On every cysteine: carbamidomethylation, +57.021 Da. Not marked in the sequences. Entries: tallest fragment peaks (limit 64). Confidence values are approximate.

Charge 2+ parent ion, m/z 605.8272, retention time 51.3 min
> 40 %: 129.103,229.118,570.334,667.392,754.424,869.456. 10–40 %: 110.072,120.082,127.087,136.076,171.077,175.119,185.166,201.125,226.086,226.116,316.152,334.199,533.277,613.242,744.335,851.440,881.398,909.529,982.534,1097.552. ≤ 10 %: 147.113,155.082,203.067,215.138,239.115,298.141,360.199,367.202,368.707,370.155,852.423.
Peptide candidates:
  LDIDSPPINAR: secure
Molecular formula: C52H87N15O18; Calculated monoisotopic mass: 1209.6354 Da; Error: +3.7 ppm; Backbone bonds with an ion: 8 of 10; From protein: Pyruvate kinase (PKM, A0ABM5EXZ5); Residues: 71-81; Taxon: Pogona vitticeps; Neutral mass: 1209.640 Da
Ion assignments: 175.119 y1, 201.125 a2, 203.067 int. DS, 229.118 b2, 298.141 int. IDS-H2O, 316.152 int. IDS, 334.199 y6^2, 360.199 y3, 368.707 y7-H2O^2, 570.334 y5, 667.392 y6, 754.424 y7, 851.440 b8, 852.423 y8-NH3, 869.456 y8, 982.534 y9, 1097.552 y10

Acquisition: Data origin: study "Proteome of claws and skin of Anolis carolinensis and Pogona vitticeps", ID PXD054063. Organisms in this study: Anolis carolinensis and Pogona vitticeps. Sample conditions: material: back skin. The enzyme used for digestion was trypsin. Fragmentation was carried out by HCD, with Orbitrap Exploris 480 as the instrument.